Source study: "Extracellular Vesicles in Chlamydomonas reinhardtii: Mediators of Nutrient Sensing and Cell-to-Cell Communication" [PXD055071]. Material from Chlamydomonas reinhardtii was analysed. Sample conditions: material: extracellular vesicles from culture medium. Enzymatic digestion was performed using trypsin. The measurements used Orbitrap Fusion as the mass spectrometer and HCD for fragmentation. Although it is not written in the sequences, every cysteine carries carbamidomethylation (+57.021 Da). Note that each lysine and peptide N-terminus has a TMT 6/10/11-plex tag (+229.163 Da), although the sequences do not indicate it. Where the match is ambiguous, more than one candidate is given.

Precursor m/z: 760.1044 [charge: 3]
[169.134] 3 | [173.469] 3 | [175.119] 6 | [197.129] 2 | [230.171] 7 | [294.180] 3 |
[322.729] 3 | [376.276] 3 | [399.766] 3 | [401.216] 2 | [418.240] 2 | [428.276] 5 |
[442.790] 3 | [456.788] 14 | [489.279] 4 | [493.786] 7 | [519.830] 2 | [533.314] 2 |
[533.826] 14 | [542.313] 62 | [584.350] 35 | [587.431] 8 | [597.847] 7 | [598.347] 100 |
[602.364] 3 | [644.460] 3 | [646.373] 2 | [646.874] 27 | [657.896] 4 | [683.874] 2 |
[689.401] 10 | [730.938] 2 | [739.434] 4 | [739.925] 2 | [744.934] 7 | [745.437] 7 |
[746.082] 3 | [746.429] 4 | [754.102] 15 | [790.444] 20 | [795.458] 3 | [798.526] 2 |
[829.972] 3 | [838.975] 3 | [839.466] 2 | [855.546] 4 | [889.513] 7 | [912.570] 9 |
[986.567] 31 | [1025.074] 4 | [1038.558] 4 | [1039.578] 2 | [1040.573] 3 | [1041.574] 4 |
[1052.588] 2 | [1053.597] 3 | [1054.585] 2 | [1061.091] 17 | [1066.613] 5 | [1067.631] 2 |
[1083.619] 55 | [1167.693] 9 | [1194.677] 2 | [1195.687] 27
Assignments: 169.134 (internal PV-CO), 175.119 (y1), 197.129 (internal PV), 230.171 (intact tag), 294.180 (internal PPV), 322.729 (b2++), 399.766 (b4++), 401.216 (y4-NH3), 418.240 (y4), 428.276 (b5++), 456.788 (b6++), 489.279 (y5), 493.786 (y10++), 533.826 (b8++), 542.313 (y11++), 584.350 (y6-H2O), 587.431 (b1), 598.347 (b9++), 602.364 (y6), 646.874 (b10++), 683.874 (y14++), 689.401 (y7), 744.934 (b12++), 745.437 (b12++ M+1), 754.102 (p-H2O+++), 790.444 (y8), 795.458 (b13++), 798.526 (b4), 829.972 (b14-H2O++), 838.975 (b14++), 855.546 (b5), 889.513 (y9), 912.570 (b6), 986.567 (y10), 1052.588 (b19++), 1083.619 (y11), 1167.693 (a9), 1195.687 (b9)
Call: KGPGGGPGEPPVTSLASGVR
Match probability: 0.99
Error: +2.9 ppm | Cleavages seen: 15 of 19 | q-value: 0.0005 | Organism: Chlamydomonas reinhardtii